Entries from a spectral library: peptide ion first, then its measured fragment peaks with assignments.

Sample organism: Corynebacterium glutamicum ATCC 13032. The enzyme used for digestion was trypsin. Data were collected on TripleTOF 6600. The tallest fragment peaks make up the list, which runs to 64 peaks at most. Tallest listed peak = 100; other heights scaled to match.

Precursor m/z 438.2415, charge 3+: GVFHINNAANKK
x 110.072 intensity 6 ion imm. H
x 111.080 intensity 1
x 120.081 intensity 4 ion imm. F
x 129.103 intensity 31 ion a2
x 136.072 intensity 1
x 138.063 intensity 1
x 147.113 intensity 2 ion y1
x 157.101 intensity 2
x 175.116 intensity 1
x 183.113 intensity 2
x 201.124 intensity 2
x 209.094 intensity 3
x 212.117 intensity 2
x 223.156 intensity 4
x 226.118 intensity 6
x 227.887 intensity 1
x 229.102 intensity 2
x 243.148 intensity 2
x 251.149 intensity 2
x 257.142 intensity 4
x 258.154 intensity 2
x 268.110 intensity 4
x 275.210 intensity 2 ion y2
x 279.149 intensity 1
x 285.134 intensity 12
x 287.851 intensity 100
x 297.158 intensity 1
x 305.862 intensity 15
x 315.857 intensity 3
x 323.167 intensity 1
x 323.877 intensity 2
x 327.169 intensity 1
x 347.818 intensity 64
x 365.828 intensity 11
x 372.217 intensity 1 ion y3-NH3
x 375.819 intensity 1
x 384.201 intensity 1
x 389.249 intensity 2 ion y3
x 396.840 intensity 2
x 398.219 intensity 3
x 413.231 intensity 2 ion a4
x 419.810 intensity 2
x 441.223 intensity 2 ion b4
x 460.287 intensity 4 ion y4
x 462.199 intensity 1
x 479.243 intensity 2
x 512.265 intensity 1
x 522.270 intensity 1
x 554.312 intensity 2 ion b5
x 626.311 intensity 2
x 628.332 intensity 1 ion y6-NH3
x 646.311 intensity 2
x 668.347 intensity 2 ion b6
x 742.388 intensity 1 ion y7-NH3
x 759.417 intensity 2 ion y7
x 838.441 intensity 1
x 855.480 intensity 1 ion y8-NH3
x 872.497 intensity 2 ion y8
Confidence in the match: 0.99

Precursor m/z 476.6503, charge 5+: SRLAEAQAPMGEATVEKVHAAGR
x 101.072 intensity 13 ion imm. Q
x 102.056 intensity 18 ion imm. E
x 110.073 intensity 28 ion imm. H
x 112.079 intensity 32
x 117.102 intensity 14
x 119.085 intensity 14
x 129.104 intensity 31
x 138.091 intensity 11
x 141.081 intensity 12
x 153.101 intensity 64
x 155.088 intensity 12
x 173.108 intensity 30
x 175.118 intensity 42 ion y1
x 185.128 intensity 16 ion internal-LA
x 187.072 intensity 24 ion internal-GE
x 195.112 intensity 13
x 201.097 intensity 51
x 204.139 intensity 19
x 209.105 intensity 17
x 215.114 intensity 16 ion y2-NH3
x 227.113 intensity 30 ion b2-NH3
x 228.136 intensity 15
x 229.108 intensity 11
x 240.134 intensity 18
x 244.141 intensity 19 ion b2
x 253.091 intensity 11
x 254.137 intensity 14
x 258.117 intensity 16
x 286.139 intensity 14
x 289.193 intensity 18
x 303.178 intensity 14 ion y3
x 314.164 intensity 16
x 318.147 intensity 12
x 340.199 intensity 15 ion b3-NH3
x 341.172 intensity 21
x 357.208 intensity 17
x 374.226 intensity 76
x 392.255 intensity 11
x 411.230 intensity 13 ion b4-NH3
x 428.257 intensity 25 ion b4
x 440.227 intensity 14
x 445.241 intensity 12
x 459.297 intensity 50
x 482.208 intensity 24
x 511.271 intensity 87 ion y5
x 519.256 intensity 21 ion b10-H2O(2+)
x 529.306 intensity 39 ion a5
x 557.304 intensity 100 ion b5
x 582.335 intensity 12
x 600.337 intensity 37
x 610.339 intensity 70 ion y6
x 619.330 intensity 13
x 627.362 intensity 11
x 628.342 intensity 35 ion b6
x 645.358 intensity 35
x 728.400 intensity 36 ion a7
x 738.441 intensity 39 ion y7
x 756.396 intensity 40 ion b7
x 799.440 intensity 29
x 867.476 intensity 48 ion y8
x 869.467 intensity 13
x 966.538 intensity 31 ion y9
x 1067.596 intensity 21 ion y10
x 1309.646 intensity 12
Confidence in the match: 0.99